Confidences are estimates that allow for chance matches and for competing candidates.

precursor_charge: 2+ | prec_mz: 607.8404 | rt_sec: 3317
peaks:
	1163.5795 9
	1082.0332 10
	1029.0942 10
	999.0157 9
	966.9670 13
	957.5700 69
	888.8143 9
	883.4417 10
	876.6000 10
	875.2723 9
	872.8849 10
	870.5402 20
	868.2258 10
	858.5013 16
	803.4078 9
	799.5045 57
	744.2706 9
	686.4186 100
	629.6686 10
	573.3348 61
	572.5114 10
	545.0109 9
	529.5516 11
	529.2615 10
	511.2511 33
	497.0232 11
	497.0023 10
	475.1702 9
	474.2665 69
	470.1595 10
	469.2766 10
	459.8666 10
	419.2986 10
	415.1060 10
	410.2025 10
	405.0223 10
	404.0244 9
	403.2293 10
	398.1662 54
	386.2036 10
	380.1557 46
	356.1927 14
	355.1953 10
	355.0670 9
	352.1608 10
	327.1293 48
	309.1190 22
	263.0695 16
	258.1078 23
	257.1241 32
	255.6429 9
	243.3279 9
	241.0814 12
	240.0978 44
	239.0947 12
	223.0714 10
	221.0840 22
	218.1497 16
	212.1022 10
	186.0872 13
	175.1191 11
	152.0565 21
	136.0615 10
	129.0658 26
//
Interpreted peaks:
186.09 internal AN
218.15 y(2)
240.10 b(2)-H2O
241.08 b(2)-NH3
257.12 internal ANA
258.11 b(2)
327.13 b(3)-H2O
356.19 internal VANA
386.20 y(4)-NH3
398.17 b(4)-H2O
403.23 y(4)
474.27 y(5)
511.25 b(5)-H2O
529.26 b(5)
573.33 y(6)
686.42 y(7)
799.50 y(8)
870.54 y(9)
957.57 y(10)
Peptide: EQSALLVANAAK (confidence 99%)
Backbone bonds with an ion: 8 of 11
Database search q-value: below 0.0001
From protein: Rhodanese domain-containing protein (CHLRE_06g271200v5, A0A2K3DNE4)
Residues: 85-96
Organism: Chlamydomonas reinhardtii
Precursor neutral mass: 1213.666 Da
Stretches of unproven order: E1-Q2, N9-A10, A11-K12

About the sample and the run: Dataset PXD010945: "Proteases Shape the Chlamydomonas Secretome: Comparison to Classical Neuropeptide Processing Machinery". Sample: Chlamydomonas reinhardtii. Sample conditions: material: soluble secretome of mating gametes; extract: SDS-PAGE gel slice, tryptic digest. Peptides were produced with trypsin as the protease. Instrument | Orbitrap Fusion.